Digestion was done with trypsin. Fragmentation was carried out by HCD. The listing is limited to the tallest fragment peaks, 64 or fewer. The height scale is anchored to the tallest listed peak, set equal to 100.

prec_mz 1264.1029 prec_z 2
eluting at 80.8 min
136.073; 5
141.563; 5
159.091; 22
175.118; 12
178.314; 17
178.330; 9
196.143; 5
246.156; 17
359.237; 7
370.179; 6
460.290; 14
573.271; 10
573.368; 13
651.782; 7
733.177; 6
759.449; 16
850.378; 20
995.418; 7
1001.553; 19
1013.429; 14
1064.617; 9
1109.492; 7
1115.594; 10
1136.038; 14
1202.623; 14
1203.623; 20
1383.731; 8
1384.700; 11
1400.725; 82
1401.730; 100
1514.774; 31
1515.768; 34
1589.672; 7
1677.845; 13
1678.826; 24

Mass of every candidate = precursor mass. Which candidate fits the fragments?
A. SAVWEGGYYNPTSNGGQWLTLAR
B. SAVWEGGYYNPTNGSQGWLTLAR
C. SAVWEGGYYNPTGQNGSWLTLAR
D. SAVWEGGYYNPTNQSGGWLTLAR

It is A, SAVWEGGYYNPTSNGGQWLTLAR. How many b and y ions does each candidate match? 15 for A, 13 for B, 13 for C and 13 for D.

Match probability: 99%
Annotation: 136.073 immonium Y | 159.091 immonium W | 175.118 y1 | 246.156 y2 | 359.237 y3 | 460.290 y4 | 573.271 b5 | 573.368 y5 | 759.449 y6 | 850.378 b8 | 995.418 b9-H2O | 1001.553 y9 | 1013.429 b9 | 1115.594 y10 | 1202.623 y11 | 1203.623 y11 M+1 | 1400.725 y13 | 1401.730 y13 M+1 | 1514.774 y14 | 1515.768 y14 M+1 | 1677.845 y15